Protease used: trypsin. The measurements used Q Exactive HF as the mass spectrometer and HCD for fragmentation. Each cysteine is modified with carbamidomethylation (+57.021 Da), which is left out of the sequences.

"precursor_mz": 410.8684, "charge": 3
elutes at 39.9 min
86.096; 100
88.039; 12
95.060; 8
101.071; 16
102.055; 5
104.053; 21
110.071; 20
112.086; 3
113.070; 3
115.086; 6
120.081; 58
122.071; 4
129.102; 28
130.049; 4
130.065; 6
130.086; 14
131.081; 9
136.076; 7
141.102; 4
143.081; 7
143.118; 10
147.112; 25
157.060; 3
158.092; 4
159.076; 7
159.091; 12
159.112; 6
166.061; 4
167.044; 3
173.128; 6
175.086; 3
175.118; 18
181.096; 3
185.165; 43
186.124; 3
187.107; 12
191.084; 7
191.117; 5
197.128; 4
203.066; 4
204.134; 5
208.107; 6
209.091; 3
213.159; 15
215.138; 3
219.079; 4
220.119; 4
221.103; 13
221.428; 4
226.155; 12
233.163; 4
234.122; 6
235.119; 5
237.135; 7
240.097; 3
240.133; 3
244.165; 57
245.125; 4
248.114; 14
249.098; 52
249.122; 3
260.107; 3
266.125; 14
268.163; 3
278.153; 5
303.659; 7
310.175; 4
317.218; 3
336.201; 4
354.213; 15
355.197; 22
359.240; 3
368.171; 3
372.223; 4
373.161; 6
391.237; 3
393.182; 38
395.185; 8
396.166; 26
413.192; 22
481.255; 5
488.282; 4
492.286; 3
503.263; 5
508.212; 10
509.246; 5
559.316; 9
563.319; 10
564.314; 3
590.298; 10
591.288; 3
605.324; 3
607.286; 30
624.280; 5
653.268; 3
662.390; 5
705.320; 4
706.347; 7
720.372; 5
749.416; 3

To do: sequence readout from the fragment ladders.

The neutral mass calculated from the precursor m/z 410.8684 and charge 3+ is 1229.583 Da.

The y series goes from the C-terminus, and its starting value is water plus a proton (19.018):
y1 147.112: +128.094 = K
y2 244.165: +97.053 = P
y3 372.223: +128.058 = Q
y4 503.263: +131.040 = M
y5 590.298: +87.035 = S
y6 705.320: +115.022 = D
Subtracting the last y ion from MH+: 525.27 = a gap (residues unknown)

Take a proton (1.007) as the start and read the b series from the N-terminus:
b2 266.125: +265.118 = a gap that could be H + Q
b3 413.192: +147.067 = F

Given the precursor mass, the b ion at 413.192 and the y ion at 705.320 break bonds that are 113.09 apart: L/I

Combined: (265.118 Da)FLDSMQPK. These steps give only the mass of each gap. I and L are not distinguished.

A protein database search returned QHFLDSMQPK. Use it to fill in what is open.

The gap of 265.118 is QH, calculated 265.117.
Calculated mass 1229.586 Da; observed 1229.583 Da.

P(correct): 0.99
Ions assigned: 86.096 -> immonium L/I | 120.081 -> immonium F | 244.165 -> y2 | 249.098 -> b2-NH3 | 129.102 -> y1-H2O | 396.166 -> b3-NH3 | 147.112 -> y1 | 413.192 -> b3 | 355.197 -> y3-NH3 | 104.053 -> immonium M | 110.071 -> immonium H | 101.071 -> a1 | 354.213 -> y3-H2O | 130.086 -> y1-NH3 | 248.114 -> b2-H2O | 266.125 -> b2 | 226.155 -> y2-H2O | 88.039 -> immonium D | 590.298 -> y5 | 395.185 -> b3-H2O | 191.084 -> int(SM-CO) | 503.263 -> y4 | 624.280 -> b5-NH3 | 509.246 -> b4-NH3 | 219.079 -> int(SM) | 203.066 -> int(DS) | 372.223 -> y3 | 705.320 -> y6 | 260.107 -> int(MQ)